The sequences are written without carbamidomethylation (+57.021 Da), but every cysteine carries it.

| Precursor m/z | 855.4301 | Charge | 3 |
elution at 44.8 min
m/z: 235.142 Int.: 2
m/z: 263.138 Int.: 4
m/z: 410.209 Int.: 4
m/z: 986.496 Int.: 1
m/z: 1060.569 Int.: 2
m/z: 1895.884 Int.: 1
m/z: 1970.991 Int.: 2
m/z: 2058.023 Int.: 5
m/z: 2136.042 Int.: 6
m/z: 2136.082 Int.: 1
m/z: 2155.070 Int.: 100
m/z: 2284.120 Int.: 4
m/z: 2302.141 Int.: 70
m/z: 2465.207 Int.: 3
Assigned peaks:
1060.569: y_9+
1970.991: y_17+
2058.023: y_18+
2155.070: y_19+
2302.141: y_20+
2465.207: y_21+
263.138: b_2+
410.209: b_3+
2284.120: y_20-H2O+
235.142: a_2+
Candidates, best first:
* VYFPSSNNSFTFISENKNVEIK (prob. 90%)
Modifications: none | Calculated mass: 2563.2595 Da | Precursor mass error: +3.5 ppm | Intensity explained: 95% | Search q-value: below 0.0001 | Species: Chryseobacterium nematophagum

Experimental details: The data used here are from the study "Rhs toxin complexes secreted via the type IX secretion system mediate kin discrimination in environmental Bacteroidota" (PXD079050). Species sampled: Chryseobacterium nematophagum. Recorded for this sample: material: culture supernatant (secreted proteins); genotype: wild type; time: overnight culture; extract: TCA precipitation. Enzyme: trypsin. The instrument used was timsTOF HT.